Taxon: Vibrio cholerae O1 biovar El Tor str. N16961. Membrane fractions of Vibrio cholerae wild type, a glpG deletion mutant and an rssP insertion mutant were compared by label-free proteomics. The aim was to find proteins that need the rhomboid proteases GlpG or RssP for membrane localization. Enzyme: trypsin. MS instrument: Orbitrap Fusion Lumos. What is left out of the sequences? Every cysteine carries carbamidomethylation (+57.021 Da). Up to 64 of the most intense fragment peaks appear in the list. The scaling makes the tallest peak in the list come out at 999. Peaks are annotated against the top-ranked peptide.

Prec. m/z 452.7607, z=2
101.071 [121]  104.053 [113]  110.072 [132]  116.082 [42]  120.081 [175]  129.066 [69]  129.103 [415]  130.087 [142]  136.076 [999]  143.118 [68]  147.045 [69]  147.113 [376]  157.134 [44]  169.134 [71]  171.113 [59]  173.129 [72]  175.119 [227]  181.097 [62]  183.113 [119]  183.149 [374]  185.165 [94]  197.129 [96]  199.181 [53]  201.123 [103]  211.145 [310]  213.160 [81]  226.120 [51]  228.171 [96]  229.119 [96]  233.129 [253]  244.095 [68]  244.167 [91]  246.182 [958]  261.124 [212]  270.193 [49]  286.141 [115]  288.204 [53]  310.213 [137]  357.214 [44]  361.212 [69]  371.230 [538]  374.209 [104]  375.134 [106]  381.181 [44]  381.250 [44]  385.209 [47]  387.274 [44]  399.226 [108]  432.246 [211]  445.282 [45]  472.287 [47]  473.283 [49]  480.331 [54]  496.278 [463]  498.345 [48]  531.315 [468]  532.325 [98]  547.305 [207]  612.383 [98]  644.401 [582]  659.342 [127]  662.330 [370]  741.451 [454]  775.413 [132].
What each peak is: 147.11 y(1) +K, 246.18 y(2) +V, 361.21 y(3) +D, 432.25 y(4) +A, 531.32 y(5) +V, 644.40 y(6) +L, 741.45 y(7) +P, 371.23 y(7)²⁺, 261.12 b(2) +YP, 374.21 b(3) +L, 659.34 b(6) +VAD, 129.10 y(1)-H2O, 130.09 y(1)-NH3, 228.17 y(2)-H2O, 233.13 a(2), 143.12 internal VA-CO, 171.11 internal VA, 183.15 internal PL-CO, 185.17 internal LV-CO, 211.15 internal PL, 213.16 internal LV, 286.14 internal VAD, 310.21 internal PLV, 381.25 internal PLVA, 385.21 internal VADV, 399.23 internal LVAD, 496.28 internal PLVAD, 136.08 imm(Y)
Sequence: YPLVADVK (confidence 99%)
Modified residues: none; Calculated mass: 903.5066 Da; Precursor error: +0.3 ppm; Share of listed intensity explained: 70%; Species: Vibrio cholerae; Observed mass: 903.507 Da; Order not fixed by the main ion series: none